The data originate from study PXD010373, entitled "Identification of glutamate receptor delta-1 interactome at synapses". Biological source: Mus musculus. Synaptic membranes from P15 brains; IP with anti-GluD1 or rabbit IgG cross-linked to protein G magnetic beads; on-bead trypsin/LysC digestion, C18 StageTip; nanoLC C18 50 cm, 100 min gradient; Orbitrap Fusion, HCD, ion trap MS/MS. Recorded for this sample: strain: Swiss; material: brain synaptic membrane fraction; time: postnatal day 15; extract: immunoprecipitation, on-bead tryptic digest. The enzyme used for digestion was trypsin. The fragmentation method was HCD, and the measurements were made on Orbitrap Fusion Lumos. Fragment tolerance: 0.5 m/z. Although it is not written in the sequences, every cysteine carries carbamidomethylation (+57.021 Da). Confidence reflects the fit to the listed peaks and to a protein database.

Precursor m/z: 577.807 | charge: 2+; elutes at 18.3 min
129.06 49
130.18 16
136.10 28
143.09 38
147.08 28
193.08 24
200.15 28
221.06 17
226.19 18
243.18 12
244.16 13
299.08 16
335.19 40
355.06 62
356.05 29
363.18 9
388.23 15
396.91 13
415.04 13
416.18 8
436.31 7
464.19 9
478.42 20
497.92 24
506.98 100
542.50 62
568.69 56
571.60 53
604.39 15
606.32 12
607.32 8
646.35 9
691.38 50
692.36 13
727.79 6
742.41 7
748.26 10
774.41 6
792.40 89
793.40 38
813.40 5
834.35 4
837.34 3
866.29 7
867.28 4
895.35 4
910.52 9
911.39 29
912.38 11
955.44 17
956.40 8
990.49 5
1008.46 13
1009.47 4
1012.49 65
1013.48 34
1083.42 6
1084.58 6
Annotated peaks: 147.08 -> y1 +K; 388.23 -> y3 +KL; 604.39 -> y5 +TD; 691.38 -> y6 +S; 792.40 -> y7 +T; 396.91 -> y7++; 955.44 -> y8 +Y; 478.42 -> y8++; 1012.49 -> y9 +G; 506.98 -> y9++; 1083.42 -> y10 +A; 542.50 -> y10++; 143.09 -> b2 +AA; 200.15 -> b3 +G; 363.18 -> b4 +Y; 464.19 -> b5 +T; 895.35 -> b9; 1008.46 -> b10 +L; 129.06 -> y1-H2O; 243.18 -> y2-NH3; 774.41 -> y7-H2O; 497.92 -> y9-H2O++; 990.49 -> b10-H2O; 335.19 -> a4; 436.31 -> a5; 568.69 -> prec-H2O++; 136.10 -> imm. Y; 692.36 -> y6 isotope; 793.40 -> y7 isotope; 956.40 -> y8 isotope; 1009.47 -> b10 isotope; 1013.48 -> y9 isotope
Match: AAGYTSTDKLK
Match probability: 0.99
Calculated monoisotopic mass: 1153.5979 Da
Explained intensity: 69%
Backbone bonds with an ion: 9 of 10
Protein match: Erythrocyte membrane protein band 4.1 like 1 (Epb41l1, E9PV14)
Observed mass: 1153.599 Da
Order not fixed by the main ion series: T7-D8